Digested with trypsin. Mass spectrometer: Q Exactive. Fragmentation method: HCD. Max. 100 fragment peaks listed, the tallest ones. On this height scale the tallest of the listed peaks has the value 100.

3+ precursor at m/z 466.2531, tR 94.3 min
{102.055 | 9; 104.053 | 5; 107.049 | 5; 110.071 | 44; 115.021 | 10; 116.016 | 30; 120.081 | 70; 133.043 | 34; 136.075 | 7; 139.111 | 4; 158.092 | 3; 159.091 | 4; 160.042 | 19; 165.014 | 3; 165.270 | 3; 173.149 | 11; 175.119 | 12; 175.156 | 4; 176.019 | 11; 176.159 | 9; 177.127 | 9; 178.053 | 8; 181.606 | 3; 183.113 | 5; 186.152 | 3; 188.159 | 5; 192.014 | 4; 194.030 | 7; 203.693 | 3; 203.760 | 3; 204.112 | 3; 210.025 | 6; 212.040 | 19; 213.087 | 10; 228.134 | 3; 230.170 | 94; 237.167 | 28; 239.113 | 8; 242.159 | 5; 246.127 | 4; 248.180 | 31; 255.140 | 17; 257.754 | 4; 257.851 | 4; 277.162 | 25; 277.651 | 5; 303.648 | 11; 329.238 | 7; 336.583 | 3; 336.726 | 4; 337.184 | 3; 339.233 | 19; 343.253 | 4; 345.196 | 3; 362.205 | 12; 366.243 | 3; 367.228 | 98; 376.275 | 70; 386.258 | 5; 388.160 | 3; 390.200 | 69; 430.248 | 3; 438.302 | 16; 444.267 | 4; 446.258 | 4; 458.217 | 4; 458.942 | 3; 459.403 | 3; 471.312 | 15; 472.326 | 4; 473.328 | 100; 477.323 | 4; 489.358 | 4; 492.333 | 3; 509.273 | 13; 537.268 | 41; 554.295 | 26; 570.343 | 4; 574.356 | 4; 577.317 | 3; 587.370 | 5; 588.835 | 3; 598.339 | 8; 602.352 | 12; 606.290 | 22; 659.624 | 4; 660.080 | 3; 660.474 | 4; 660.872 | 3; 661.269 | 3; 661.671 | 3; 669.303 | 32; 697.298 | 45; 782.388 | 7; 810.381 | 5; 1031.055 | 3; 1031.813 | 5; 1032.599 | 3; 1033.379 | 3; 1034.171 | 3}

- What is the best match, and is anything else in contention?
  1. (tmt)-C(cam)FC(cam)LNPK(tmt)	0.99

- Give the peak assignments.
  {"imm. F": 120.081, "imm. C(cam)": 133.043, "intact tag": 230.170, "y2²⁺": 237.167, "a1": 362.205, "y1": 376.275, "b1": 390.200, "y2": 473.328, "a2": 509.273, "b2": 537.268, "y3-NH3": 570.343, "y3": 587.370, "a3": 669.303, "b3": 697.298, "a4": 782.388, "b4": 810.381}